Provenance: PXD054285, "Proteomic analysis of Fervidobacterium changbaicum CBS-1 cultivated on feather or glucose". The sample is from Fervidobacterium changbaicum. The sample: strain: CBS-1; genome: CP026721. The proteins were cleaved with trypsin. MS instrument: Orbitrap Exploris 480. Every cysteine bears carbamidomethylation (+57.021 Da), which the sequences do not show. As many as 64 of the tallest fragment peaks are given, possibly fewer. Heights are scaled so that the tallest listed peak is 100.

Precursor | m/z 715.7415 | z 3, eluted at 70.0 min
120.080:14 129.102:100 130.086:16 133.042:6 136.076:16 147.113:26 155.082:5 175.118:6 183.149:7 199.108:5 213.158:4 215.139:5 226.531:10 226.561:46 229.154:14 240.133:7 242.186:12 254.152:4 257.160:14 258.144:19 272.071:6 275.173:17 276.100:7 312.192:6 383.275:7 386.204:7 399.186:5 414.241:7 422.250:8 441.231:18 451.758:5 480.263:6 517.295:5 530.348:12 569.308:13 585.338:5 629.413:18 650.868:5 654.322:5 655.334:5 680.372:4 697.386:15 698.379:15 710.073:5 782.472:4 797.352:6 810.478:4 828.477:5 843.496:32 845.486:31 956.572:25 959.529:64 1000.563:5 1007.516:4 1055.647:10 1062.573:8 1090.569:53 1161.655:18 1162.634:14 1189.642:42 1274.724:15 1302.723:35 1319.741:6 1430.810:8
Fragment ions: 147.11 y1+, 275.17 y2+, 517.30 y4+, 843.50 y7+, 422.25 y7++, 956.57 y8+, 1055.65 y9+, 650.87 y12++, 383.28 b3+, 530.35 b4+, 629.41 b5+, 845.49 b7+, 451.76 b8++, 959.53 b9+, 480.26 b9++, 1090.57 b10+, 1189.64 b11+, 1302.72 b12+, 1430.81 b13+, 129.10 y1-H2O+, 130.09 y1-NH3+, 258.14 y2-NH3+, 386.20 y3-H2O+, 697.39 y6-H2O+, 698.38 y6-NH3+, 585.34 y10-NH3++, 257.16 b4-NH3++, 414.24 b7-H2O++, 1062.57 a10+, 1274.72 a12+, 710.07 precursor-NH3+++, 199.11 internal-PT, 213.16 internal-VI, 215.14 internal-TL, 242.19 internal-IK, 312.19 internal-PTL, 441.23 internal-PTLE, 120.08 F immonium
Likeliest peptide: RLIFVTDGGMVIKPTLEQK
Confidence in the match: high
Alternative assignments: none close
Cleavages seen: 13 of 18; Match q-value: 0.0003; From protein: Phosphate butyryltransferase (CBS1_07980, A0ABX5QTS6); Taxon: Fervidobacterium changbaicum; Specificity: one end was not made by the enzyme; Order not fixed by the main ion series: R1-I3, T6-D7, P14-T15, L16-E17